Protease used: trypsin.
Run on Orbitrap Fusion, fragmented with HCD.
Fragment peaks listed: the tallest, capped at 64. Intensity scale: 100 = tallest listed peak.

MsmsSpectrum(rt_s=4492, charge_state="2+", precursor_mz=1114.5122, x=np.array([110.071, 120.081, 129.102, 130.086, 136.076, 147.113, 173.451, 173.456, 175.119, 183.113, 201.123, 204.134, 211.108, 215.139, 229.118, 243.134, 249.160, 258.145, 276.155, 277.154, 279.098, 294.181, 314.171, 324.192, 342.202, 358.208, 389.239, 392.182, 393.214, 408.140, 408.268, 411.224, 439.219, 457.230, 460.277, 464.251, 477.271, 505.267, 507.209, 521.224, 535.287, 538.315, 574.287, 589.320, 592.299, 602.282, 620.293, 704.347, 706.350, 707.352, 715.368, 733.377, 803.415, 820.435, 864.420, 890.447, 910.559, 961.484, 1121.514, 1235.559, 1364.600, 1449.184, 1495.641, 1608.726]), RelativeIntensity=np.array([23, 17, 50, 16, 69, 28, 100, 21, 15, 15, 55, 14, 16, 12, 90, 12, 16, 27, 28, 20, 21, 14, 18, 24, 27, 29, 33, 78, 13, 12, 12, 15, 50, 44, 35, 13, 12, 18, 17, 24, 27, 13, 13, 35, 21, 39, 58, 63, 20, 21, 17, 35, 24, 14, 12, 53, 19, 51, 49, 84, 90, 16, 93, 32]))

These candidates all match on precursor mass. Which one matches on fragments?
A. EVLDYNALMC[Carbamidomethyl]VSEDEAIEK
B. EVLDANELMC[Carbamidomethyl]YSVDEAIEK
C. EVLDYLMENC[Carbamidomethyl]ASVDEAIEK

C

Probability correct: 99%
Fragment matches:
- 147.113: y1
- 276.155: y2
- 389.239: y3
- 460.277: y4
- 589.320: y5
- 704.347: y6
- 803.415: y7
- 890.447: y8
- 961.484: y9
- 1121.514: y10
- 1235.559: y11
- 1364.600: y12
- 1495.641: y13
- 1608.726: y14
- 229.118: b2
- 342.202: b3
- 457.230: b4
- 620.293: b5
- 733.377: b6
- 864.420: b7
- 129.102: y1-H2O
- 130.086: y1-NH3
- 258.145: y2-H2O
- 211.108: b2-H2O
- 324.192: b3-H2O
- 439.219: b4-H2O
- 602.282: b5-H2O
- 715.368: b6-H2O
- 201.123: a2
- 592.299: a5
- 215.139: IE-CO internal
- 243.134: IE internal
- 249.160: YL-CO internal
- 277.154: YL internal
- 279.098: DY internal
- 314.171: EAI internal
- 392.182: LDY internal
- 505.267: LDYL internal
- 136.076: immonium Y